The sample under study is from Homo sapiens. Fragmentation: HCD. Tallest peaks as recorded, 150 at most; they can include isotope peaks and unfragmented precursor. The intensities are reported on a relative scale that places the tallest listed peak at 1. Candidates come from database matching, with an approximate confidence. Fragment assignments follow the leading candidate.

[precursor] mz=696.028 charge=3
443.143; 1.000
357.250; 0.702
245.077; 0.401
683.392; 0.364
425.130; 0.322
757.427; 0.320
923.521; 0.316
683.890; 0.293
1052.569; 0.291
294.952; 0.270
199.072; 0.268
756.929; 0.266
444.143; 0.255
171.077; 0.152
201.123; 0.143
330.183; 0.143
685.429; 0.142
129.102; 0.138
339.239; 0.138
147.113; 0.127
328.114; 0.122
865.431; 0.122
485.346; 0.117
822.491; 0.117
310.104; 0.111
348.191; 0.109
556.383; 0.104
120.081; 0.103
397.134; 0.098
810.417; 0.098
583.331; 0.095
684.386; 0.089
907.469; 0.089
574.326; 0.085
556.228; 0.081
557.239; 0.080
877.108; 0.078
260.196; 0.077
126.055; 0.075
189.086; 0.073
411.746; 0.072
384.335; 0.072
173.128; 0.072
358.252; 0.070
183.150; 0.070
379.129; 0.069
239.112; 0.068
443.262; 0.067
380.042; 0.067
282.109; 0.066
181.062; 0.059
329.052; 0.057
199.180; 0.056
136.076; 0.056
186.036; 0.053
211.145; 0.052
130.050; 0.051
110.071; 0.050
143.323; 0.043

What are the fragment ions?
147.113,y(1)+ +K
260.196,y(2)+ +L
357.250,y(3)+ +P
485.346,y(4)+ +K
556.383,y(5)+ +A
685.429,y(6)+ +E
822.491,y(7)+ +H
411.746,y(7)++
923.521,y(8)+ +T
1052.569,y(9)+ +E
583.331,y(10)++ +I
683.392,y(12)++ +SL
756.929,y(13)++ +F
865.431,b(15)++
129.102,y(1)-H2O+
339.239,y(3)-H2O+
574.326,y(10)-H2O++
199.072,b(2)-H2O+
328.114,b(3)-H2O+
443.143,b(4)-H2O+
556.228,b(5)-H2O+
189.086,a(2)+
173.128,internal SL-CO
183.150,internal PL-CO
201.123,internal SL
211.145,internal PL
245.077,internal ED
330.183,internal LFS-H2O
348.191,internal LFS
110.071,immonium H
120.081,immonium F
358.252,y(3)+ iso1
444.143,b(4)-H2O+ iso1
683.890,y(12)++ iso1
684.386,y(12)++ iso2
757.427,y(13)++ iso1

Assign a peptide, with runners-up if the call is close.
ESEDLFSLIETHEAKPLK (confidence 0.99)

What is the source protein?
Golgi reassembly-stacking protein 2 (GORASP2, Q9H8Y8), residues 145 to 162.

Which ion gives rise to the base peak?
That peak, m/z 443.143, is b(4)-H2O+: the first 4 residues (ESED), charge 1+ after loss of water.

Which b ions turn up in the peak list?
b15.